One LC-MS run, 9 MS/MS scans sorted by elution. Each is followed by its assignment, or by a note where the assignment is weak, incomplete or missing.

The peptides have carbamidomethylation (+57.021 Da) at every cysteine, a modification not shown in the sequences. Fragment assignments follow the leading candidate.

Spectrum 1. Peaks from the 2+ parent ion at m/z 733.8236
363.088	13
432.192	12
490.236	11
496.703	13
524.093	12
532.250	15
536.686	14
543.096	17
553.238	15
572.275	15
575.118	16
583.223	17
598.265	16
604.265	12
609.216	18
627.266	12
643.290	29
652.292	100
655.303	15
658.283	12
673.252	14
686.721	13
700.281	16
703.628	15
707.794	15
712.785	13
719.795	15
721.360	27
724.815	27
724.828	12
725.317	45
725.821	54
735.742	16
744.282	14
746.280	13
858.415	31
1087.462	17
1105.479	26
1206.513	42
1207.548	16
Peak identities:
721.360 → y6
858.415 → y7 +H
1105.479 → y9 +SC
553.238 → y9(2+)
1206.513 → y10 +T
652.292 → y11(2+) +P
609.216 → b5
746.280 → b6 +H
532.250 → y4-NH3
1087.462 → y9-H2O
643.290 → y11-H2O(2+)
724.828 → prec-H2O(2+)
725.317 → prec-NH3(2+)
583.223 → int(PTSCH)
725.821 → prec-NH3(2+) isotope
Possible identities:
1. YPTSCHTACTLR - more likely than not, 80%

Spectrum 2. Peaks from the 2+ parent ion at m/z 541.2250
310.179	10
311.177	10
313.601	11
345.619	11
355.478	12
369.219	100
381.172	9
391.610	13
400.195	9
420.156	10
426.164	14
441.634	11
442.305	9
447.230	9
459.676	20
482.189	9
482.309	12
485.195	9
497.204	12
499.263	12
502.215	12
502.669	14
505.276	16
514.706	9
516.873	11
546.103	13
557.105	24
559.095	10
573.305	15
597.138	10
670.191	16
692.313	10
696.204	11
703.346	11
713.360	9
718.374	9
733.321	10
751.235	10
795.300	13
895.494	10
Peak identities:
310.179 → y2 +YK
447.230 → y3 +H
459.676 → b7-NH3(2+)
Possible identities:
1. EDENFHYK - less likely, 30%

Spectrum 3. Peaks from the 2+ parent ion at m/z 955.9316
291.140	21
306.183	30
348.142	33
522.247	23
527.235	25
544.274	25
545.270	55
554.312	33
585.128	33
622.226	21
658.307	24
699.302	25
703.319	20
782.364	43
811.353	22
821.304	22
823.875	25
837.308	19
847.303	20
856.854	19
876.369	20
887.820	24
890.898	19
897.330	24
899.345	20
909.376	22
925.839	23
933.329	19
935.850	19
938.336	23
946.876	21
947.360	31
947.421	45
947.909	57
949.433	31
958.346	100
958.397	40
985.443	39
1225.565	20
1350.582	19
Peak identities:
544.274 → y5
1225.565 → y12
985.443 → b8
782.364 → b14(2+)
890.898 → y16-NH3(2+)
1350.582 → b12-NH3
823.875 → b15-H2O(2+)
947.421 → prec-NH3(2+)
Possible identities:
1. LCQHFEAVHSGTPVTNN - about even, 55%

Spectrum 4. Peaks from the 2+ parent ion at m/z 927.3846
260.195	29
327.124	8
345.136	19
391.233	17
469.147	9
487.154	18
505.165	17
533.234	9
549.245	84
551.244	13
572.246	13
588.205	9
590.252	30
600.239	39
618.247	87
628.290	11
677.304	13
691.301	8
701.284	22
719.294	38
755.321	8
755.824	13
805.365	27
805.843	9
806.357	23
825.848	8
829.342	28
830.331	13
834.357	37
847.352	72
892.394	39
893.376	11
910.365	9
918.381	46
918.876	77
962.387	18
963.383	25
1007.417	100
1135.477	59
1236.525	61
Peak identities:
260.195 → y2 +LK
893.376 → y7
1007.417 → y8 +N
1135.477 → y9 +Q
1236.525 → y10 +T
755.321 → y12(2+) +CI
805.843 → y13(2+) +T
834.357 → y14(2+) +G
345.136 → b4
505.165 → b5 +C
618.247 → b6 +I
719.294 → b7 +T
847.352 → b8 +Q
549.245 → y4-H2O
825.848 → y14-NH3(2+)
327.124 → b4-H2O
487.154 → b5-H2O
600.239 → b6-H2O
701.284 → b7-H2O
829.342 → b8-H2O
830.331 → b8-NH3
590.252 → a6
691.301 → a7
918.381 → prec-H2O(2+)
918.876 → prec-NH3(2+)
755.824 → y12(2+) isotope
Possible identities:
1. GEGTCITQNSQ[-17.0265]QCM[+15.9949]LK - about even, 40%
2. GEGTCITQN[-17.0265]SQQCM[+15.9949]LK - less likely, 30%
3. GEGTCITQNSQQ[-17.0265]CM[+15.9949]LK - less likely, 5%

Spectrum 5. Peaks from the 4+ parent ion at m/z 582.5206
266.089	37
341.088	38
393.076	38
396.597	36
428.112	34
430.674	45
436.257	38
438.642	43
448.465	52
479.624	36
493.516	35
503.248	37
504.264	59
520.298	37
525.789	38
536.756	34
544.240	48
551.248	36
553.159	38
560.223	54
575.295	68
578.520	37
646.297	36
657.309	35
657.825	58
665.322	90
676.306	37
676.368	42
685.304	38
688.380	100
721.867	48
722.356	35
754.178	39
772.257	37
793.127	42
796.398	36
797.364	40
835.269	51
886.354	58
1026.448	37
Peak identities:
504.264 → y4
575.295 → y5 +A
688.380 → y6 +I
536.756 → y9(2+) +SHC
665.322 → y11(2+) +EK
721.867 → y12(2+) +L
772.257 → b6
1026.448 → b17(2+)
Possible identities:
1. [-18.0106]-ECCDKPLLEKSHCIAEVEK - less likely, 25%

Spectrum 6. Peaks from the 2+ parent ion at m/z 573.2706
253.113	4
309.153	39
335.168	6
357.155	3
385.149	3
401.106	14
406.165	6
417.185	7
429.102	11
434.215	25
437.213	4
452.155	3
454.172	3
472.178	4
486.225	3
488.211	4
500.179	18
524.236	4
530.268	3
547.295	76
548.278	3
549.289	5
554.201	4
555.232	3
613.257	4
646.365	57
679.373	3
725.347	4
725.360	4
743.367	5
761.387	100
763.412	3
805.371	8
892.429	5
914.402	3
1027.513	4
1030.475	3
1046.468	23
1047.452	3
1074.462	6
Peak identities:
434.215 → y3 +CVR
547.295 → y4 +L
646.365 → y5 +V
761.387 → y6 +D
892.429 → y7 +M
1046.468 → y9 +D[-18.0106]G
385.149 → b4
500.179 → b5 +D
417.185 → y3-NH3
530.268 → y4-NH3
357.155 → a4
472.178 → a5
401.106 → int(D[-18.0106]GMD)
488.211 → int(DVLC)
Possible identities:
1. VD[-18.0106]GMDVLCVR - highly likely, 85%
Formula: C47H80N14O15S2 | Monoisotopic mass: 1144.5369 Da | Precursor mass error: -8.9 ppm | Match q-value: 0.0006

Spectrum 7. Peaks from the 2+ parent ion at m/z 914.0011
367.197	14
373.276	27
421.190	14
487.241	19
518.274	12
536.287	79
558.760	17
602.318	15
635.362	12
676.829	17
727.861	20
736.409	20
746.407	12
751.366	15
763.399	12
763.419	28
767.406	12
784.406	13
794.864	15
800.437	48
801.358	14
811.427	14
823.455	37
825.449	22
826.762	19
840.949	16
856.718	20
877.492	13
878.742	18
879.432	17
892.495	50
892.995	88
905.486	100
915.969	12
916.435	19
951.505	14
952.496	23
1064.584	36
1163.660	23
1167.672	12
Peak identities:
373.276 → y3 +IIK
736.409 → y6 +AYE
823.455 → y7 +S
951.505 → y8 +Q
1064.584 → y9 +I
1163.660 → y10 +V
800.437 → y13(2+) +HK[+43.0058]Q
536.287 → b4
763.419 → b6 +QV
727.861 → b12(2+)
784.406 → b13(2+) +I
840.949 → b14(2+) +I
518.274 → b4-H2O
905.486 → prec-NH3(2+)
Possible identities:
1. NIHK[+43.0058]QVIQSAYEIIK - highly likely, 90%
Formula: C82H135N23O24 | Monoisotopic mass: 1826.0050 Da | Precursor mass error: -9.5 ppm

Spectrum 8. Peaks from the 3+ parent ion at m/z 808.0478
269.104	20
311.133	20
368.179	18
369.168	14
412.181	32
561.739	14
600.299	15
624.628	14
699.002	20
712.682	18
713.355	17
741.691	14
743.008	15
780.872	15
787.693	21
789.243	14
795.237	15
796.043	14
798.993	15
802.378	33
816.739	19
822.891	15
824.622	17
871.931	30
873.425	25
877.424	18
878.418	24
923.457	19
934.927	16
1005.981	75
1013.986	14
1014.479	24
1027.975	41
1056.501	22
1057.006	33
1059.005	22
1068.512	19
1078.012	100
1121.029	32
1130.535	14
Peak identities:
368.179 → y3 +VSY
1005.981 → y17(2+)
1056.501 → y18(2+) +T
311.133 → b2 +YF
412.181 → b3 +T
878.418 → b15(2+)
934.927 → b16(2+) +L
1027.975 → b17(2+) +W
1121.029 → b19(2+) +VS
1068.512 → b18-H2O(2+)
802.378 → prec-NH3(3+)
1057.006 → y18(2+) isotope
Possible identities:
1. YFTPAEVAQHNRPEDLWVSY - more likely than not, 80%

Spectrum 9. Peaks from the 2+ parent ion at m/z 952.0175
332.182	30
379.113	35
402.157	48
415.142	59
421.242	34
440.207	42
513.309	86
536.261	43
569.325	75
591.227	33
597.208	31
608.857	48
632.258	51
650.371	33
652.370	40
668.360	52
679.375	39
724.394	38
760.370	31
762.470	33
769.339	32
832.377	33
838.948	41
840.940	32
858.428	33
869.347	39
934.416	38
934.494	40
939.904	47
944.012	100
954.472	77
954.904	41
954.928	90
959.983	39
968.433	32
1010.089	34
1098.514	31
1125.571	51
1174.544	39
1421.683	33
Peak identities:
513.309 → y4
650.371 → y5 +H
724.394 → y12(2+)
838.948 → y14(2+) +NN[+0.9840]
569.325 → b5
Possible identities:
1. LLNN[+0.9840]LPLPDYVHPQLR - less likely, 35%
2. LLN[+0.9840]NLPLPDYVHPQLR - less likely, 20%

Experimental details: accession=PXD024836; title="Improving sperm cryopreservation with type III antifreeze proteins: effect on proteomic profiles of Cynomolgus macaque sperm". Conditions of this sample: organism: Macaca fascicularis; material: sperm. Enzymatic digestion was performed using trypsin. MS/MS acquired on timsTOF Pro.